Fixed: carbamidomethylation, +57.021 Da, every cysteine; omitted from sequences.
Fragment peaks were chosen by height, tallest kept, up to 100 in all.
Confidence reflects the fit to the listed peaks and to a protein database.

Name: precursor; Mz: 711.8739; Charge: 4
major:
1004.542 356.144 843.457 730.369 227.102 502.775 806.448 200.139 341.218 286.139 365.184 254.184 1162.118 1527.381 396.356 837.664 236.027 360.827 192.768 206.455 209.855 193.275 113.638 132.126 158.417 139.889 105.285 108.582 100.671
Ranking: {"AKTDSINILADVLPEEMPTTVLQSMK": "60%"}
Precursor neutral mass: 2843.466 Da
Ions assigned: 1004.542 y9, 356.144 internal PEE, 843.457 b8, 730.369 b7, 502.775 y9++, 806.448 y7, 200.139 b2, 341.218 internal INI, 286.139 internal ADV, 365.184 y3

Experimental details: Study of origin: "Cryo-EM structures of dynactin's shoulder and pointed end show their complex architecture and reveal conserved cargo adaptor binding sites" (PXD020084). Species: Homo sapiens. Cleavage enzyme: trypsin. Analysis was carried out on Orbitrap Fusion Lumos.